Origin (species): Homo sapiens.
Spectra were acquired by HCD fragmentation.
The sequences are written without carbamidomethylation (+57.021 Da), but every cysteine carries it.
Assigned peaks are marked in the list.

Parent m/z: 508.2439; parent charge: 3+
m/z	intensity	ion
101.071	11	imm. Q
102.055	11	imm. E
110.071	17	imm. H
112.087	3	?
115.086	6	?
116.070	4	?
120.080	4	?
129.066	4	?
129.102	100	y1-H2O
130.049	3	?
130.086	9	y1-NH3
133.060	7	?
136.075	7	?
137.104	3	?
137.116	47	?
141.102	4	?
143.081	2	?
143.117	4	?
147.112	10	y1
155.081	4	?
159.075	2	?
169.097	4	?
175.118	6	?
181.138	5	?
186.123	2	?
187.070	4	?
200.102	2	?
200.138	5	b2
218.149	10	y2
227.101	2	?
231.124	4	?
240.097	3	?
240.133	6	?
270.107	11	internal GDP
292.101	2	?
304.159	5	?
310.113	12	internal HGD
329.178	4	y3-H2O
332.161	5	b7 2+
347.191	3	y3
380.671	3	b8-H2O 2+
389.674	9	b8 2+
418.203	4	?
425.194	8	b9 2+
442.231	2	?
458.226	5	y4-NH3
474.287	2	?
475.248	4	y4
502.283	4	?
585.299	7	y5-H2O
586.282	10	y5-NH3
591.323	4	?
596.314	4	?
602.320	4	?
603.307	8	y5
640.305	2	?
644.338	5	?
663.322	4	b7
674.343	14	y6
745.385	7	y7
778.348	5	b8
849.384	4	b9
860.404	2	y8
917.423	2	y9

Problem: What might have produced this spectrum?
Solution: AKHGDPGDAAQQEAK (prob. 0.99)

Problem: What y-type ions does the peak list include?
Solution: y1, y2, y3, y4, y5, y6, y7, y8 and y9.